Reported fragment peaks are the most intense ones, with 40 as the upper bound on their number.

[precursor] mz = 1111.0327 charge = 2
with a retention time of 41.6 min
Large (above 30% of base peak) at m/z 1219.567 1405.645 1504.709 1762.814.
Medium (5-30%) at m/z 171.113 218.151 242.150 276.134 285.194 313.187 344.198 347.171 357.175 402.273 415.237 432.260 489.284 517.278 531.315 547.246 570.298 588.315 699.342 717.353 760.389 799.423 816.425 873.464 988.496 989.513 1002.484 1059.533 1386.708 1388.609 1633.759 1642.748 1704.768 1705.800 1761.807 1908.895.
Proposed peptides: {"GLAAFGAEVWC[+57.0215]ADINDEAIAK": "very strong"}
Modified residues: carbamidomethylation on C11
Chemical formula: C98H149N25O32S
Calculated monoisotopic mass: 2220.0521 Da
Cleavages seen: 16 of 20
Source protein: 3-oxoacyl-[acyl-carrier-protein] reductase FabG (fabG4, A0A0D8FQT8)
Taxon: Ferrimicrobium acidiphilum
Measured neutral mass: 2220.051 Da
Order not shown by the fragments: G1-L2, N15-D16, A18-I19, A20-K21
Annotation: 171.113 = b2, 218.151 = y2, 242.150 = b3, 276.134 = int. AFG, 285.194 = a4, 313.187 = b4, 347.171 = int. AAFG, 357.175 = int. GAEV, 402.273 = y4, 489.284 = a6, 517.278 = b6, 531.315 = y5, 570.298 = b7-H2O, 588.315 = b7, 699.342 = b8-H2O, 717.353 = b8, 760.389 = y7, 816.425 = b9, 873.464 = y8, 988.496 = y9, 1059.533 = y10, 1219.567 = y11, 1388.609 = y12-NH3, 1405.645 = y12, 1504.709 = y13, 1633.759 = y14, 1761.807 = y16, 1762.814 = y16 iso1, 1908.895 = y17

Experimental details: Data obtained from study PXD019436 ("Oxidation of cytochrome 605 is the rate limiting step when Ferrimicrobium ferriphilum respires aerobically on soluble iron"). Species: Ferrimicrobium acidiphilum DSM 19497. Experimental condition: strain: DSM 19497; material: cells. The proteins had been digested by trypsin. The instrument was Orbitrap Fusion, and the fragmentation method was HCD.